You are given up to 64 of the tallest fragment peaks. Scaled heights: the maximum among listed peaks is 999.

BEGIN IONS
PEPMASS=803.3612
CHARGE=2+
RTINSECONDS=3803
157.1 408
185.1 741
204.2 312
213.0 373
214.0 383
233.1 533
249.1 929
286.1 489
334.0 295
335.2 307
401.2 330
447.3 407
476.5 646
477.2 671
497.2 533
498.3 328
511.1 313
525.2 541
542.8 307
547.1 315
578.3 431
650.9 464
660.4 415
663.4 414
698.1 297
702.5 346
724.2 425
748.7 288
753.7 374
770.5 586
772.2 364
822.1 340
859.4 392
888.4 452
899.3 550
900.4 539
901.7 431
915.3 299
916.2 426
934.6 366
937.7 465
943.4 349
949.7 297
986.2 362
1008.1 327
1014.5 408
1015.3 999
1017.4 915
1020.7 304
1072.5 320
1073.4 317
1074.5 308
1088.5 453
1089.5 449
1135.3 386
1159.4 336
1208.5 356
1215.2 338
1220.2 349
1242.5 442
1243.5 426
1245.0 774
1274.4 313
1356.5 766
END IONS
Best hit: IAM(ox)DAAASSFYDAEK
How sure: 90%
Mods: oxidation on M3
Elemental formula: C69H104N16O26S
Monoisotopic mass: 1604.7028 Da
Explained intensity: 17%
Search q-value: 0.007
Protein: Enolase (eno, D6GSK6)
Location: 238-252
Order taken from the database: I1-A2, F10-K15
Peaks accounted for: 772.2 [y6]; 859.4 [y7]; 1017.4 [y9]; 1088.5 [y10]; 1159.4 [y11]; 1274.4 [y12]; 185.1 [b2]; 447.3 [b4]; 660.4 [b7]; 157.1 [a2]

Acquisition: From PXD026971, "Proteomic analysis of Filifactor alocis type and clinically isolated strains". The sample comes from Filifactor alocis. Experimental condition: material: cells; medium: fastidious anaerobe agar; time: 3 days; extract: tryptic digest (PreOmics iST). Cleavage enzyme: trypsin. MS2 spectra: HCD, acquired on Orbitrap Fusion. Low-resolution MS/MS; allow 0.5 m/z on fragment masses.